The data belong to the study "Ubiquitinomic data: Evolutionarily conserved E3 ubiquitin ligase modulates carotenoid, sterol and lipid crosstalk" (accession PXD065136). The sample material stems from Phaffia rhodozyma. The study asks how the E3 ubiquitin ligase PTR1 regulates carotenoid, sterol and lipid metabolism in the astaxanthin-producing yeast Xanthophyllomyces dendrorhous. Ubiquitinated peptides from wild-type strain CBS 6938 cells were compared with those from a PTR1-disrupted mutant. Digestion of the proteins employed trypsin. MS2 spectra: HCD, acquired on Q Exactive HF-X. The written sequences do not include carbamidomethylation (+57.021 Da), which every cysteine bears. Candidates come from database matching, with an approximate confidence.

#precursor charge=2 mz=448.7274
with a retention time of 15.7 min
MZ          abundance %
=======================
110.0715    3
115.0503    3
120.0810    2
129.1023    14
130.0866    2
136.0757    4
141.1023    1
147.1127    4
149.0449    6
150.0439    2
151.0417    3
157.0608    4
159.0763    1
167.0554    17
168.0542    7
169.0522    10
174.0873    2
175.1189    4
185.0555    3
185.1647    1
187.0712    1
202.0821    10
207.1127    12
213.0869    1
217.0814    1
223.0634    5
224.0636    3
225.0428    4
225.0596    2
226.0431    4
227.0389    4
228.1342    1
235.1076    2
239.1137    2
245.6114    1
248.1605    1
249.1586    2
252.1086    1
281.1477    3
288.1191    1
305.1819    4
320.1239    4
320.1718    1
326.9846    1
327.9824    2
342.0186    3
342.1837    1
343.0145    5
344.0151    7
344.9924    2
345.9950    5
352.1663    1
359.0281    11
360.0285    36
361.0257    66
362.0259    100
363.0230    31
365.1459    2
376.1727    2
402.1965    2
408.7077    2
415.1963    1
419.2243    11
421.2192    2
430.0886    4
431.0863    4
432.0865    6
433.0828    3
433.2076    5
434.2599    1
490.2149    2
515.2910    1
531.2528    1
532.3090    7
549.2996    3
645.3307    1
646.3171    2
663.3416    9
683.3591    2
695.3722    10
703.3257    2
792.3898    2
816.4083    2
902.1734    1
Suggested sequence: SNYINGTK
Confidence in the match: 90%
Mods: none
Cleavages seen: 6 of 7
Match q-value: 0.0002
Protein: Cndp dipeptidase (A0A0F7SSB9)
Location: 455-462
Organism: Phaffia rhodozyma
Measured neutral mass: 895.440 Da
Order not shown by the fragments: S1-N2
Identified fragments:
* 129.1023 = y1-H2O
* 130.0866 = y1-NH3
* 136.0757 = immonium Y
* 147.1127 = y1
* 174.0873 = a2
* 185.0555 = b2-NH3
* 202.0821 = b2
* 248.1605 = y2
* 305.1819 = y3
* 365.1459 = b3
* 402.1965 = y4-NH3
* 419.2243 = y4
* 532.3090 = y5
* 695.3722 = y6
* 792.3898 = y7-NH3